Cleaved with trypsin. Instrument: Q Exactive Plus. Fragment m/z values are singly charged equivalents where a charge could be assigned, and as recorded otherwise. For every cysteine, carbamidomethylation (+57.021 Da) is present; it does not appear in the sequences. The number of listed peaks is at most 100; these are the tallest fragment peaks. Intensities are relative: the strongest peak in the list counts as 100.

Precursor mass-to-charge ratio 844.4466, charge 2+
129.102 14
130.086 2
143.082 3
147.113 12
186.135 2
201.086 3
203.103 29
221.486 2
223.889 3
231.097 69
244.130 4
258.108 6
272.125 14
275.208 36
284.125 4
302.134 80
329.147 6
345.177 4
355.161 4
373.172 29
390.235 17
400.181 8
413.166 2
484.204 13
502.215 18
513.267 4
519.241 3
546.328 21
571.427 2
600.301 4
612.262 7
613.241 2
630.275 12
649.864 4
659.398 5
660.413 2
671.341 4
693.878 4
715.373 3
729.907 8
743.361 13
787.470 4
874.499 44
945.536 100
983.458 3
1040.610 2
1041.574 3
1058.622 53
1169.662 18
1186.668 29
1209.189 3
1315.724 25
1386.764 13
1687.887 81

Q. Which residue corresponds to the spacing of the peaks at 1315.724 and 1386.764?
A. The interval measures 71.040 and matches alanine (A), residue mass 71.037.

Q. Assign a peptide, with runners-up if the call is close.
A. TEAAEQIASQLGVDKK
Match probability: 99%
Alternatives: nothing close

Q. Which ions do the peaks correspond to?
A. 945.536 y9; 1687.887 p; 302.134 b3; 231.097 b2; 1058.622 y10; 874.499 y8; 275.208 y2; 203.103 a2; 373.172 b4; 1315.724 y12; 546.328 y5; 1169.662 y11-NH3; 502.215 b5; 390.235 y3; 129.102 y1-H2O; 272.125 int(EAA); 1386.764 y13; 743.361 b7; 484.204 b5-H2O; 630.275 b6; 147.113 y1; 400.181 int(AAEQ); 612.262 b6-H2O; 329.147 int(AEQ); 258.108 int(EQ); 355.161 b4-H2O; 244.130 int(DK); 787.470 y7; 345.177 a4; 693.878 y13(2+); 284.125 b3-H2O; 143.082 int(AA); 201.086 int(EA); 1040.610 y10-H2O; 130.086 y1-NH3; 613.241 b6-NH3